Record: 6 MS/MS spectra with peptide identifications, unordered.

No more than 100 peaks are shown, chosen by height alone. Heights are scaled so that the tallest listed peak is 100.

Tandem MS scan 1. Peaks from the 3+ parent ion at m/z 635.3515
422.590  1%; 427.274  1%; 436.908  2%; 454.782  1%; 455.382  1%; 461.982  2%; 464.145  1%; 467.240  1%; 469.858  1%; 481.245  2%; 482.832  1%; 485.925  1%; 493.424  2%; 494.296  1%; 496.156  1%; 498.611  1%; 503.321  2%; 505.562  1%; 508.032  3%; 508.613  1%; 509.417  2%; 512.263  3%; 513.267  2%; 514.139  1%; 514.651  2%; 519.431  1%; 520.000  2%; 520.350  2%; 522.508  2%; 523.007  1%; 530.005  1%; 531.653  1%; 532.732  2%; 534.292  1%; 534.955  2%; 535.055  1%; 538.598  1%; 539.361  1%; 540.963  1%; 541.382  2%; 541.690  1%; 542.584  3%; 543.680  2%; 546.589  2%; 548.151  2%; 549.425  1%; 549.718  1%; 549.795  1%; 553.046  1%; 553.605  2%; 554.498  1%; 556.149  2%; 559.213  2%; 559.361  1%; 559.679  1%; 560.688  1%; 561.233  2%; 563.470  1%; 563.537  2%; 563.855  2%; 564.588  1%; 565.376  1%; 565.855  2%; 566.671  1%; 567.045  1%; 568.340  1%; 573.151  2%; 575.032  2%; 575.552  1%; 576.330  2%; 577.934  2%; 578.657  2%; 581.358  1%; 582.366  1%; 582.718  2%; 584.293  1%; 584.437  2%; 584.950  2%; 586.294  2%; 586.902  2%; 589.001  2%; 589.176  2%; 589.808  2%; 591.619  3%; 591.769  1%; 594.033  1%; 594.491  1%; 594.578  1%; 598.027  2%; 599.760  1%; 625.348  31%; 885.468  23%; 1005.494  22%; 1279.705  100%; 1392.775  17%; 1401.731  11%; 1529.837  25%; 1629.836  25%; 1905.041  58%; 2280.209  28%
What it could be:
#1 GGFIHIPYTTSQVIDKK, probable
Ion assignments: 503.321 (y_4) | 512.263 (b_5) | 513.267 (b_5 isotope) | 625.348 (b_6) | 885.468 (b_8) | 1279.705 (y_11) | 1392.775 (y_12) | 1401.731 (b_13) | 1529.837 (y_13) | 1629.836 (b_15)

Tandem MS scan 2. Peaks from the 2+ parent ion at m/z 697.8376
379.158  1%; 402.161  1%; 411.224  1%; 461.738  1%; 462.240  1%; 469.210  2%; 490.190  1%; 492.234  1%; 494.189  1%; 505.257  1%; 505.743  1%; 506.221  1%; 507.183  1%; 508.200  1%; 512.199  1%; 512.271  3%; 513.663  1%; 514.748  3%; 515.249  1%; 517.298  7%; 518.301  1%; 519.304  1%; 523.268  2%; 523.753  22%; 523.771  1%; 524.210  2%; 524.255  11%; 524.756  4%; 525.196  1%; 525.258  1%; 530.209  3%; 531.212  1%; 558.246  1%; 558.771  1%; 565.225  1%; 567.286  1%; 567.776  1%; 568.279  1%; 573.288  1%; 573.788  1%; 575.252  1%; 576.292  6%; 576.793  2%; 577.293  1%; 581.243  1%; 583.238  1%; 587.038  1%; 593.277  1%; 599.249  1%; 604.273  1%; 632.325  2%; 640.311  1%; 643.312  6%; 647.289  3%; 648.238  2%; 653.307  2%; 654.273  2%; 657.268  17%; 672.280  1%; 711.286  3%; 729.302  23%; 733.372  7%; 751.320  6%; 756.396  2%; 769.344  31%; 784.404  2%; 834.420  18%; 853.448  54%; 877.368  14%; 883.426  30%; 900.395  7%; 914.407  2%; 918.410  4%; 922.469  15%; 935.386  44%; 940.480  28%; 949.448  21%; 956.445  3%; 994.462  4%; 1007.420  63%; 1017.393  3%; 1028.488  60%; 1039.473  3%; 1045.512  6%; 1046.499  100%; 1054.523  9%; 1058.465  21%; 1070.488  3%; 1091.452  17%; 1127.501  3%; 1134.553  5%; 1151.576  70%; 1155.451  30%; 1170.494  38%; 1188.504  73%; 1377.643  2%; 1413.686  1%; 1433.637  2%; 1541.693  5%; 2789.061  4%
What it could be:
#1 ENPNSPLMTTYK, secure
Ion assignments: 411.224 (y_3) | 461.738 (y_8-H2O^2) | 462.240 (y_8-H2O^2 isotope) | 512.271 (y_4) | 524.210 (b_5-H2O) | 525.196 (b_5-NH3) | 567.286 (y_10-H2O^2) | 567.776 (y_10-NH3^2) | 568.279 (y_10-NH3^2 isotope) | 576.292 (y_10^2) | 576.793 (y_10^2 isotope) | 577.293 (y_10^2 2nd isotope) | 640.311 (PNSPLM internal) | 643.312 (y_5) | 756.396 (y_6) | 853.448 (y_7) | 922.469 (y_8-H2O) | 940.480 (y_8) | 1054.523 (y_9) | 1134.553 (y_10-NH3) | 1151.576 (y_10)

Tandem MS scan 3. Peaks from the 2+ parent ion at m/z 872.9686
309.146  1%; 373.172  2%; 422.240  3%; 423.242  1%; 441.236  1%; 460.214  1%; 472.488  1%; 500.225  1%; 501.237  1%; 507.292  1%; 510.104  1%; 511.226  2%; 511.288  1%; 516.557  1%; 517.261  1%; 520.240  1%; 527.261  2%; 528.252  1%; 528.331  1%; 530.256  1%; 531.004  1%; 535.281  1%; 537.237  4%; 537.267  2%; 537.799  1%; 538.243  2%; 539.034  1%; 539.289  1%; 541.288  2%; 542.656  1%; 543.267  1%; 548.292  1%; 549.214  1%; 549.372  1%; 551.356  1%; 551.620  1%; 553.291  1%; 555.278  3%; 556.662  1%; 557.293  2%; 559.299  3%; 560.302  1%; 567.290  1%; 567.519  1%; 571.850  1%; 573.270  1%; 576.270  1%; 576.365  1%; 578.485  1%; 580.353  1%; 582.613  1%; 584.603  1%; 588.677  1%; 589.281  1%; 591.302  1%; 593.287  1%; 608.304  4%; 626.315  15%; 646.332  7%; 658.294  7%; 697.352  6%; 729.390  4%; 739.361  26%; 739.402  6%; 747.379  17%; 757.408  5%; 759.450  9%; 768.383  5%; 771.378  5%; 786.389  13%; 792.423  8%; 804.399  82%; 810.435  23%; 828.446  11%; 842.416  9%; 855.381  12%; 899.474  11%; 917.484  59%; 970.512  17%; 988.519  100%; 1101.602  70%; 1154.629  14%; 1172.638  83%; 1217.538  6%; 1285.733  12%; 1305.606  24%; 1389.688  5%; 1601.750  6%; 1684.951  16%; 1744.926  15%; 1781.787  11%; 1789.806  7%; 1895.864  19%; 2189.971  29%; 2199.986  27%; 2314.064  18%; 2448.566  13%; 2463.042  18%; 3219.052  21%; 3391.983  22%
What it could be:
#1 TGVDSLAIAIGTSHGAFK, secure
Ion assignments: 373.172 (b_4) | 422.240 (y_4) | 423.242 (y_4 isotope) | 555.278 (b_6-H2O) | 559.299 (y_5) | 560.302 (y_5 isotope) | 626.315 (b_7-H2O) | 646.332 (y_6) | 739.402 (b_8-H2O) | 747.379 (y_7) | 757.408 (b_8) | 786.389 (y_8-H2O) | 804.399 (y_8) | 810.435 (b_9-H2O) | 828.446 (b_9) | 899.474 (y_9-H2O) | 917.484 (y_9) | 970.512 (y_10-H2O) | 988.519 (y_10) | 1101.602 (y_11) | 1154.629 (y_12-H2O) | 1172.638 (y_12) | 1285.733 (y_13) | 1744.926 (precursor)

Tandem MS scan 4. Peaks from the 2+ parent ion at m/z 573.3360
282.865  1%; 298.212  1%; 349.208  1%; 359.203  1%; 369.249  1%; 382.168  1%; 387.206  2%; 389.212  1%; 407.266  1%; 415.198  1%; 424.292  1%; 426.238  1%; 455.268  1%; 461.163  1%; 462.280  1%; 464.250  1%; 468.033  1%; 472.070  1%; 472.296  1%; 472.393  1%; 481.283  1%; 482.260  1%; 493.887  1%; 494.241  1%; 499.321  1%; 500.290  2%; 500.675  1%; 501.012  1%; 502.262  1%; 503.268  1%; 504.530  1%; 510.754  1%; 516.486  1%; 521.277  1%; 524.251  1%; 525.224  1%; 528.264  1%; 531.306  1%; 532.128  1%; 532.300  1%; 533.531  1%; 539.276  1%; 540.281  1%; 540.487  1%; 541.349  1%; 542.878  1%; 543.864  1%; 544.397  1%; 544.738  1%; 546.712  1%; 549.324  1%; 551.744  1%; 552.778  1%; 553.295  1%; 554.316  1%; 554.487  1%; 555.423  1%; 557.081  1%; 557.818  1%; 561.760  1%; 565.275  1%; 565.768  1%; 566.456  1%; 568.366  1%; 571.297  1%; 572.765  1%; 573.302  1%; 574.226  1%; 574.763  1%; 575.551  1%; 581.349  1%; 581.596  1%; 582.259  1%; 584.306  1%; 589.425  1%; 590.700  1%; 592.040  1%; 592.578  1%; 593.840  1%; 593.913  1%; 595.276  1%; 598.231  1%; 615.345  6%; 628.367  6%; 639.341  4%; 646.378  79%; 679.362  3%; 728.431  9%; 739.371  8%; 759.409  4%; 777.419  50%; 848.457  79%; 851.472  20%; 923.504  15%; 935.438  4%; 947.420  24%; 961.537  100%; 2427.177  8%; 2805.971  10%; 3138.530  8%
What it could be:
#1 AIIAMPSITTK, probable
Ion assignments: 298.212 (b_3) | 349.208 (y_3) | 369.249 (b_4) | 389.212 (y_7^2) | 472.296 (a_5) | 500.290 (b_5) | 532.300 (y_5-NH3) | 549.324 (y_5) | 628.367 (y_6-H2O) | 646.378 (y_6) | 759.409 (y_7-H2O) | 777.419 (y_7) | 848.457 (y_8) | 961.537 (y_9)

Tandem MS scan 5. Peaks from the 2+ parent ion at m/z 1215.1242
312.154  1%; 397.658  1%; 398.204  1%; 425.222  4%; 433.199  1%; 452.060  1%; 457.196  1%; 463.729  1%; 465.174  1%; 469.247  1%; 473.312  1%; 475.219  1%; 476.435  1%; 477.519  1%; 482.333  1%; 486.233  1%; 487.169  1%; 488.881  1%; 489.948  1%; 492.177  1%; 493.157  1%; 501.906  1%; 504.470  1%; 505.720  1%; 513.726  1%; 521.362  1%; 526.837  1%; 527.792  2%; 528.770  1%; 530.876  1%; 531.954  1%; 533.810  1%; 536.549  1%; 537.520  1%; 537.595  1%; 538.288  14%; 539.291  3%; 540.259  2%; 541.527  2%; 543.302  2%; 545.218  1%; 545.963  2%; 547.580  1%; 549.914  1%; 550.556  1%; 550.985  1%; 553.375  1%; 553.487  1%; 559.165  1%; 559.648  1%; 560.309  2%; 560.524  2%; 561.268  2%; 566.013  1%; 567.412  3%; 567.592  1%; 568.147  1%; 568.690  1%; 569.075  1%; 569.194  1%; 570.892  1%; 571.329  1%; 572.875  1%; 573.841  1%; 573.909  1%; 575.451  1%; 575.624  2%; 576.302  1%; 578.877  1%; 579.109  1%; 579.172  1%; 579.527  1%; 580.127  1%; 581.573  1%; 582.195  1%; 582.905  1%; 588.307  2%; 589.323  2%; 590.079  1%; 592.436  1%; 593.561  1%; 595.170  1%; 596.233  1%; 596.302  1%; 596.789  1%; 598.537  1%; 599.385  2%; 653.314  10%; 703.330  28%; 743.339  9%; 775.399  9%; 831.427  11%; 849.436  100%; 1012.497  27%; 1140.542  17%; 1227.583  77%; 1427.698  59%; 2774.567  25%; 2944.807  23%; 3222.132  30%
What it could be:
#1 LKEFAGENISISGAYPVDLYDK, probable
Ion assignments: 312.154 (PVD internal) | 475.219 (YPVD internal) | 538.288 (y_4) | 539.291 (y_4 isotope) | 571.329 (b_5-H2O) | 653.314 (y_5) | 703.330 (PVDLYD internal) | 775.399 (b_7) | 831.427 (y_7-H2O) | 849.436 (y_7) | 1012.497 (y_8) | 1140.542 (y_10) | 1227.583 (y_11) | 1427.698 (y_13)

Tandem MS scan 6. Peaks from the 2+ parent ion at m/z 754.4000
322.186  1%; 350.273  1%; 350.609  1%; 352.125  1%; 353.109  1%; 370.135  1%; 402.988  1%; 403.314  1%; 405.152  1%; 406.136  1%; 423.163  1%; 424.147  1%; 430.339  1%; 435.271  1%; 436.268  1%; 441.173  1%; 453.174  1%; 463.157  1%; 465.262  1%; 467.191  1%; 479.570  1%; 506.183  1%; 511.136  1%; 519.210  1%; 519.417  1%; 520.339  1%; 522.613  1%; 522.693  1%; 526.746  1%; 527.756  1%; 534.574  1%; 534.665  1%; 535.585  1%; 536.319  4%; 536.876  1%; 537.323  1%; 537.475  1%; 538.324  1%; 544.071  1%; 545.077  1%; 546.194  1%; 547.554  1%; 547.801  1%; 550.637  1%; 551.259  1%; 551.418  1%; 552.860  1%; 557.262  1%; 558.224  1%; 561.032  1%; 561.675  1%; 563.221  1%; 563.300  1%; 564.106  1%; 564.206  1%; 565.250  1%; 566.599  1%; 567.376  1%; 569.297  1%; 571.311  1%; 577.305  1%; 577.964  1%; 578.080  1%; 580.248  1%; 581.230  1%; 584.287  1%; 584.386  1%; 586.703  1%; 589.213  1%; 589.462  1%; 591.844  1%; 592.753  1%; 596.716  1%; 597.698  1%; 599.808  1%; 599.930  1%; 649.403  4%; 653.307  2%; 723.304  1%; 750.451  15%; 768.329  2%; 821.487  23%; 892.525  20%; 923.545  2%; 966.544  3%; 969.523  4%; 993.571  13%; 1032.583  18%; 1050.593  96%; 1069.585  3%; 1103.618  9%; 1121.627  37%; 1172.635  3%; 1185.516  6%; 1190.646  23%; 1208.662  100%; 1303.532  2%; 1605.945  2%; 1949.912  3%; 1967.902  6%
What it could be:
#1 NGQSAGTAATLTIFR, secure
Ion assignments: 322.186 (y_2) | 370.135 (b_4-NH3) | 435.271 (y_3) | 441.173 (b_5-NH3) | 536.319 (y_4) | 537.323 (y_4 isotope) | 538.324 (y_4 2nd isotope) | 649.403 (y_5) | 750.451 (y_6) | 821.487 (y_7) | 892.525 (y_8) | 993.571 (y_9) | 1032.583 (y_10-H2O) | 1050.593 (y_10) | 1103.618 (y_11-H2O) | 1121.627 (y_11) | 1190.646 (y_12-H2O) | 1208.662 (y_12)

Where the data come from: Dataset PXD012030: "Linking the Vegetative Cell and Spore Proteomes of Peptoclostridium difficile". Source species: Clostridioides difficile 630. The peptides come from proteins digested with trypsin.